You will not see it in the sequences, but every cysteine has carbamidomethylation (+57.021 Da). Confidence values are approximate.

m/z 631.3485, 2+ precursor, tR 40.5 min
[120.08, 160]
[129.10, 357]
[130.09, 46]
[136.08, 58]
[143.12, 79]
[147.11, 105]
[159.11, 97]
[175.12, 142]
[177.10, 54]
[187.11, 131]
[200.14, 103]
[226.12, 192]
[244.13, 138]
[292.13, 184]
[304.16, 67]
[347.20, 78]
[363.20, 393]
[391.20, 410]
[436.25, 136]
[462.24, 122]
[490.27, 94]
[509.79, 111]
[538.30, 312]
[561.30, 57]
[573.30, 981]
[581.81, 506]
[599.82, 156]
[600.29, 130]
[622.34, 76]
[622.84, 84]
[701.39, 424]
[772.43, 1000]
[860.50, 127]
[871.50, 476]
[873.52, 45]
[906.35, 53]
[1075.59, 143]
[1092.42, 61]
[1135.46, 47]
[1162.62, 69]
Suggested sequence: VSGFVAKPETAR
Certainty: very strong
Mods: none; Molecular formula: C56H92N16O17; Calculated monoisotopic mass: 1260.6826 Da; Error: -0.1 ppm; Share of listed intensity explained: 82%; From protein: DNA mismatch repair protein MutL (mutL, A0A139LT91); Protein positions: 233-244; Species: Bacteroides intestinalis; Residues the ladder does not order: P8-E9, T10-A11
Assignments:
[120.08, 160] "immonium F"
[129.10, 357] "unassigned"
[130.09, 46] "unassigned"
[136.08, 58] "unassigned"
[143.12, 79] "unassigned"
[147.11, 105] "unassigned"
[159.11, 97] "a2"
[175.12, 142] "y1"
[177.10, 54] "unassigned"
[187.11, 131] "b2"
[200.14, 103] "internal-AK"
[226.12, 192] "b3-18"
[244.13, 138] "b3"
[292.13, 184] "internal-SGF"
[304.16, 67] "internal-GFV"
[347.20, 78] "y3"
[363.20, 393] "a4"
[391.20, 410] "b4"
[436.25, 136] "y8^2+"
[462.24, 122] "unassigned"
[490.27, 94] "b5"
[509.79, 111] "y9^2+"
[538.30, 312] "y10^2+"
[561.30, 57] "b6"
[573.30, 981] "y5"
[581.81, 506] "y11^2+"
[599.82, 156] "unassigned"
[600.29, 130] "unassigned"
[622.34, 76] "p-18^2+"
[622.84, 84] "p-18^2+ iso1"
[701.39, 424] "y6"
[772.43, 1000] "y7"
[860.50, 127] "unassigned"
[871.50, 476] "y8"
[873.52, 45] "unassigned"
[906.35, 53] "unassigned"
[1075.59, 143] "y10"
[1092.42, 61] "unassigned"
[1135.46, 47] "unassigned"
[1162.62, 69] "y11"

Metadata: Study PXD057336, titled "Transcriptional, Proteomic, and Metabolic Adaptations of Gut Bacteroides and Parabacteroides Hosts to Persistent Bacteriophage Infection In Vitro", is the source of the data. The digesting enzyme was trypsin. The measurements used Orbitrap Exploris 480 as the mass spectrometer and HCD for fragmentation.